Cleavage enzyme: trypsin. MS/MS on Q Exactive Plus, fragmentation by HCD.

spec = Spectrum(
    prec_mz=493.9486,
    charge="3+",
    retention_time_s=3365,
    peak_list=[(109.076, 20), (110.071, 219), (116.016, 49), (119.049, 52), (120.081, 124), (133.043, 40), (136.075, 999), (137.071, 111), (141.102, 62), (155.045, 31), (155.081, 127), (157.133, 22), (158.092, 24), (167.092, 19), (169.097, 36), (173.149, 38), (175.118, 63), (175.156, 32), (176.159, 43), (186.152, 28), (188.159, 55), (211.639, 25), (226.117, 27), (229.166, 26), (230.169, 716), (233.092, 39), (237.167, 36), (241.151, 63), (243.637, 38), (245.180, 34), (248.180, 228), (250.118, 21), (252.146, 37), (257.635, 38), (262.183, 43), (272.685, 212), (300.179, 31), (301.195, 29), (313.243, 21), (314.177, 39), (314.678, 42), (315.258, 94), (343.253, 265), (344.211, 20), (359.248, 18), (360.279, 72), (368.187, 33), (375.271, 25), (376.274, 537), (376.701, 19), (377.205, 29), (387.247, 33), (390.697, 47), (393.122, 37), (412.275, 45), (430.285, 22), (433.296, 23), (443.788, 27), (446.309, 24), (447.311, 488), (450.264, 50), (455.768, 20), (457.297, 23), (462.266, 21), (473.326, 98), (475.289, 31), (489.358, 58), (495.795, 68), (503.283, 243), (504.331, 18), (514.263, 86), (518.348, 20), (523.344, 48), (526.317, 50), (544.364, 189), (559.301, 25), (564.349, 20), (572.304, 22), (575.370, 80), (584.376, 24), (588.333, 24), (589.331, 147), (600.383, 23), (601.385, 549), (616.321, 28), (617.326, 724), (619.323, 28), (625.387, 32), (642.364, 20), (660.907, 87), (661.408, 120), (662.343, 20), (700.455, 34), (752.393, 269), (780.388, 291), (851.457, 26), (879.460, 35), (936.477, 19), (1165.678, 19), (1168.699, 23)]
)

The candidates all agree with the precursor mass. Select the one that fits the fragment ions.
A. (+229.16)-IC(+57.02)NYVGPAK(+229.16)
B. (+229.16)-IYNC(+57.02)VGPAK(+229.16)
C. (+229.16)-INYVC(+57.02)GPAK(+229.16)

Option: A; peptide: (+229.16)-IC(+57.02)NYVGPAK(+229.16). Number of matched b and y ions: 13 for A, 11 for B and 10 for C.

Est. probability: 0.99
Interpreted peaks: y1 376.274, y2 447.311, y3 544.364, y3^2 272.685, y4 601.385, y4^2 301.195, y5 700.455, b1 343.253, b2 503.283, b3 617.326, b4 780.388, b5 879.460, b6 936.477, y1-NH3 359.248, y2-NH3 430.285, a1 315.258, a2 475.289, a3 589.331, a4 752.393, a5 851.457, int(PA-CO) 141.102, int(GP) 155.081, int(PA) 169.097, int(GPA) 226.117, imm. C(cam) 133.043, imm. Y 136.075, tag ion 230.169